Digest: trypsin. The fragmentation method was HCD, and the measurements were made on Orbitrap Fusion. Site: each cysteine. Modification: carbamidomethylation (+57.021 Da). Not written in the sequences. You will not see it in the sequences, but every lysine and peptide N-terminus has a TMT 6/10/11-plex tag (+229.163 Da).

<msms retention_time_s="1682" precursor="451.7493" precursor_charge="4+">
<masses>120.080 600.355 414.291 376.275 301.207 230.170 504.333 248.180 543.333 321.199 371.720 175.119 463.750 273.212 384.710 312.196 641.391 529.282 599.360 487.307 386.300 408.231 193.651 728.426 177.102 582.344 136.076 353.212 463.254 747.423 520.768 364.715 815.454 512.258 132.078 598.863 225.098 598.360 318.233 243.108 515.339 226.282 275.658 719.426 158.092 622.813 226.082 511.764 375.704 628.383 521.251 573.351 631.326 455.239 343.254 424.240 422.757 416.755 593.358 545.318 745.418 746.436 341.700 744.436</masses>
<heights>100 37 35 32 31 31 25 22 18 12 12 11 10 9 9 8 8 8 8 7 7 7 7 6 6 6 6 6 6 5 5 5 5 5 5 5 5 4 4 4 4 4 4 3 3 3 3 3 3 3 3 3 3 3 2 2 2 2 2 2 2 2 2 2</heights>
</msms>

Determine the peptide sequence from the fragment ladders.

The precursor ion at m/z 451.7493 carries charge 4+, so its neutral mass is 1802.968 Da.

y fragments, read from the C-terminus, starting with one water and one proton (19.018):
y1 376.275: +357.257 = K(+229.16)
y2 504.333: +128.058 = Q
y3 641.391: +137.058 = H
y4 728.426: +87.035 = S
y5 815.454: +87.028 = S
From the end of the y ladder to the whole peptide (MH+): 988.52 = an unread stretch

b series, read from the N-terminus, starting from a proton (1.007):
b1 301.207: +300.200 = A with the terminal +229.16
b2 414.291: +113.084 = L/I
b3 543.333: +129.042 = E
b4 600.355: +57.022 = G
b5 747.423: +147.068 = F

Joining the ladders at b 747.423 and y 815.454: 242.11 = a gap (could be N + Q, in either order)

Putting the steps together: ALEGF{242.11}SSHQK. This is not a full sequence. Leu and Ile weigh the same, so both are written L.

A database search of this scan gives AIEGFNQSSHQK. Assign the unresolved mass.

242.11: NQ, 242.102 by calculation
Calculated mass 1802.968 Da; observed 1802.968 Da.

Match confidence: very high
Peak annotations: 376.28 (y1 +K), 504.33 (y2 +Q), 641.39 (y3 +H), 321.20 (y3 2+), 728.43 (y4 +S), 364.72 (y4 2+), 815.45 (y5 +S), 408.23 (y5 2+), 529.28 (y7 2+ +NQ), 631.33 (y9 2+ +GF), 301.21 (b1 +A), 414.29 (b2 +I), 543.33 (b3 +E), 600.36 (b4 +G), 747.42 (b5 +F), 487.31 (y2-NH3), 463.25 (y6-H2O 2+), 463.75 (y6-NH3 2+), 520.77 (y7-NH3 2+), 622.81 (y9-NH3 2+), 582.34 (b4-H2O), 273.21 (a1), 386.30 (a2), 515.34 (a3), 719.43 (a5), 225.10 (internal SH), 243.11 (internal NQ), 120.08 (Imm-F), 230.17 (cleaved tag)